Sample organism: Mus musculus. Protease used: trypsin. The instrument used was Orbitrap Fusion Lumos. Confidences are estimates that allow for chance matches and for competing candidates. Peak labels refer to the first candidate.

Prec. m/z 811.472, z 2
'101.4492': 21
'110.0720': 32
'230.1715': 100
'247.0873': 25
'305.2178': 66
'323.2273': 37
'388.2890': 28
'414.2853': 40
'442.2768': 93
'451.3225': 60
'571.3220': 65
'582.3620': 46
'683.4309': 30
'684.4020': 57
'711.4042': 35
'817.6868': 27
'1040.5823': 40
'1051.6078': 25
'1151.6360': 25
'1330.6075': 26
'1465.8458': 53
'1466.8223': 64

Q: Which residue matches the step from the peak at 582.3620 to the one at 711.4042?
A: The spacing of 129.0422 matches glutamate (E), whose residue mass is 129.0426.

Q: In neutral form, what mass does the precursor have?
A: 1620.929 Da. Working: subtract the proton mass 1.00728 from the m/z, then multiply by 2.

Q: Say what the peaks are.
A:
451.3225 y1
582.3620 y2
711.4042 y3
1051.6078 y6
442.2768 b1
571.3220 b2
684.4020 b3
1040.5823 b6
414.2853 a1
110.0720 H immonium
305.2178 tag ion

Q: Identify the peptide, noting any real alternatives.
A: [TMTpro]-HELQVEMK[TMTpro] (confidence 0.99)